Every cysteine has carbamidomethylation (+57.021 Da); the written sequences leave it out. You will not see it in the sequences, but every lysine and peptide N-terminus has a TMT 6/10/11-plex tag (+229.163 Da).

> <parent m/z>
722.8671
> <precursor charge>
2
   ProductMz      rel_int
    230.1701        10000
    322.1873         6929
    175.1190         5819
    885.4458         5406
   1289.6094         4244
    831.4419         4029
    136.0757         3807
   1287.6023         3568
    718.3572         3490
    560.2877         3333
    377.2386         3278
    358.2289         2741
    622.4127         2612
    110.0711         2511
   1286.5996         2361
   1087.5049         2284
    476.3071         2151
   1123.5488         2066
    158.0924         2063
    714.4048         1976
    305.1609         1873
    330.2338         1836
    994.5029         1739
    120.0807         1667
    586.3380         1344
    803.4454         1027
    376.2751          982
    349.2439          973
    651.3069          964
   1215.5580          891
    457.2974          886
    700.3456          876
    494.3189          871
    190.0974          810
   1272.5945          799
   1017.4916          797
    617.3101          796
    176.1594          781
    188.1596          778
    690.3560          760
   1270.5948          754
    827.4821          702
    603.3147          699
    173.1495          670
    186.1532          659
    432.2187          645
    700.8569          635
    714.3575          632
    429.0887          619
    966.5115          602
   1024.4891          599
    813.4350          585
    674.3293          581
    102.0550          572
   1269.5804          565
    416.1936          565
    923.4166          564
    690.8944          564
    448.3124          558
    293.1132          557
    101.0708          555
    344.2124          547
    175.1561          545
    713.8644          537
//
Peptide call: QSDGTLYEFR
Posterior probability: 0.99
PTMs: only the fixed ones
Monoisotopic mass: 1443.7197 Da
Error: -0.0 ppm
Neutral mass: 1443.720 Da
Peaks accounted for:
- 175.1190: y1
- 322.1873: y2
- 885.4458: y7
- 1087.5049: y9
- 358.2289: b1
- 560.2877: b3
- 617.3101: b4
- 718.3572: b5
- 831.4419: b6
- 994.5029: b7
- 1123.5488: b8
- 158.0924: y1-NH3
- 305.1609: y2-NH3
- 700.3456: b5-H2O
- 813.4350: b6-H2O
- 330.2338: a1
- 803.4454: a6
- 966.5115: a7
- 713.8644: parent-H2O(2+)
- 714.3575: parent-NH3(2+)
- 293.1132: internal YE
- 101.0708: Q immonium
- 102.0550: E immonium
- 120.0807: F immonium
- 136.0757: Y immonium
- 230.1701: cleaved tag

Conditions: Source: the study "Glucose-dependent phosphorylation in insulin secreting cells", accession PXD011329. The sample under study is from Rattus norvegicus. The sample: strain: INS-1E; material: cell lysate; medium: Krebs-Ringer bicarbonate HEPES buffer; multiplexed conditions: high glucose 16.7 mM and low glucose 2.5 mM at 5, 30 and 60 min. Peptides were produced with trypsin as the protease. Acquisition was done on LTQ Orbitrap Elite.